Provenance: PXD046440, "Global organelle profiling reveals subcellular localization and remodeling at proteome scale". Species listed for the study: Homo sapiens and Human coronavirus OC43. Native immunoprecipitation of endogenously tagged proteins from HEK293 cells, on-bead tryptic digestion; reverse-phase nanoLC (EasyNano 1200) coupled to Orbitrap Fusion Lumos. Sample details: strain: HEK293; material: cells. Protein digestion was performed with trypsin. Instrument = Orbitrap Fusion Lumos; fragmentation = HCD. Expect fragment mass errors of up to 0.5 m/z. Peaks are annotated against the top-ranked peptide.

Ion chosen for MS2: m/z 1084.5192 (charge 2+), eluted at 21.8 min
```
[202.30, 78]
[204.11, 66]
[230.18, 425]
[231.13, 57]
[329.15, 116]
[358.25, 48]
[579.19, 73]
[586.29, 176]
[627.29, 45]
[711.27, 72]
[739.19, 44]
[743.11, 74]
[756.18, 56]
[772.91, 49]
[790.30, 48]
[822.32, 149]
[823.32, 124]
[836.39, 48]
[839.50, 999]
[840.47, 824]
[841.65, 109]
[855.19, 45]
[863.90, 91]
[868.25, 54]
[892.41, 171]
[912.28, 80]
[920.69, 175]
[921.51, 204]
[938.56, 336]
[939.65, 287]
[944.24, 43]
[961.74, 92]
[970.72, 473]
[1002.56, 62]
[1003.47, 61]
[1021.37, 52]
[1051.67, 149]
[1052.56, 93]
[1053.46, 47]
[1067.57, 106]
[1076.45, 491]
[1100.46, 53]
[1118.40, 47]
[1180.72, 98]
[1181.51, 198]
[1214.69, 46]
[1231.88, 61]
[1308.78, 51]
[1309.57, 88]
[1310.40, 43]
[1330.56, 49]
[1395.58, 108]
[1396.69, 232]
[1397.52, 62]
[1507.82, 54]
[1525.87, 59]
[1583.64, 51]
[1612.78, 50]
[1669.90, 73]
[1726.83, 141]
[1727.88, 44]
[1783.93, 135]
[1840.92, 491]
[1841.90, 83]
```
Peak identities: 230.18: b2+, 329.15: b3+, 586.29: y6+, 627.29: b8-NH3+, 756.18: b9-NH3+, 839.50: y8+, 863.90: y17++, 892.41: y18++, 920.69: y19++, 921.51: y9-NH3+, 938.56: y9+, 1051.67: y10+, 1052.56: y10+ isotope, 1076.45: precursor-NH3++, 1100.46: b12-NH3+, 1180.72: y11+, 1308.78: y12+, 1395.58: y13+, 1507.82: y14-NH3+
Proposed peptides:
#1 NDVGGGGSESQELVPRPGGNNK	almost certain, 99%
PTMs: none
Chemical formula: C87H142N30O35
Monoisotopic mass: 2167.0254 Da
Error: -0.7 ppm
Backbone bonds with an ion: 11 of 21
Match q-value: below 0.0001
Taxon: Homo sapiens
Stretches of unproven order: N1-D2, G6-E9, P15-R16, P17-K22